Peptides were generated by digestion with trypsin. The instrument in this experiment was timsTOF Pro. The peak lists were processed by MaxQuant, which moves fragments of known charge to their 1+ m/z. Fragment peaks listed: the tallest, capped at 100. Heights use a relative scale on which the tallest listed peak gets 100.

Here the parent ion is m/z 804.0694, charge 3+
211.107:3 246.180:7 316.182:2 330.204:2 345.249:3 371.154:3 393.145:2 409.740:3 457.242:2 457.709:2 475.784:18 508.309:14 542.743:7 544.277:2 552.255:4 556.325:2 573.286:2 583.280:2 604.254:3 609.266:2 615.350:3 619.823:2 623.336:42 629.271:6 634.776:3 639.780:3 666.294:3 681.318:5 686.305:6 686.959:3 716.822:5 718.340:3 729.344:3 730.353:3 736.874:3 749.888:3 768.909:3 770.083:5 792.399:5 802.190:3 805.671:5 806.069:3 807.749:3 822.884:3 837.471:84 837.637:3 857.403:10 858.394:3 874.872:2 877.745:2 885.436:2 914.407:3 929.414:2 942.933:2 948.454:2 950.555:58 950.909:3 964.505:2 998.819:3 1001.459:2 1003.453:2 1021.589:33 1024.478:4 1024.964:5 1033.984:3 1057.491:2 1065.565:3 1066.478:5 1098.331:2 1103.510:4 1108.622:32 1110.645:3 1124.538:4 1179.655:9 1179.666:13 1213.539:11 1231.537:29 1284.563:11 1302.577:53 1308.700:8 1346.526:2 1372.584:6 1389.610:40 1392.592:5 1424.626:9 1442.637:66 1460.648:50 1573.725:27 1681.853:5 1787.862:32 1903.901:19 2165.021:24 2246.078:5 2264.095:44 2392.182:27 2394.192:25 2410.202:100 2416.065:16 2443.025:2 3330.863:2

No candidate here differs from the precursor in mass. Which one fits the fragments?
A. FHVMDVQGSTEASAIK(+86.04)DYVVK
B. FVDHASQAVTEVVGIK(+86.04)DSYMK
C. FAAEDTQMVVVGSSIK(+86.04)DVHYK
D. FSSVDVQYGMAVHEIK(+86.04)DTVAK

A = FHVMDVQGSTEASAIK(+86.04)DYVVK. Matched b and y fragment ions: 25 for A, 2 for B, 1 for C and 1 for D.

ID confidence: high, 90%
Ion assignments:
246.180,y2
345.249,y3
508.309,y4
623.336,y5
837.471,y6
950.555,y7
475.784,y7(2+)
1021.589,y8
1108.622,y9
1179.666,y10
1308.700,y11
1681.853,y15
729.344,b6
857.403,b7
914.407,b8
457.709,b8(2+)
1001.459,b9
1231.537,b11
1302.577,b12
1389.610,b13
1460.648,b14
1573.725,b15
1787.862,b16
2165.021,b19
2264.095,b20
542.743,b10-H2O(2+)
1213.539,b11-H2O
1284.563,b12-H2O
1372.584,b13-NH3
686.305,b13-H2O(2+)
1442.637,b14-H2O
885.436,b16-H2O(2+)
942.933,b17-H2O(2+)
1024.478,b18-H2O(2+)
1024.964,b18-NH3(2+)
2246.078,b20-H2O
2410.202,prec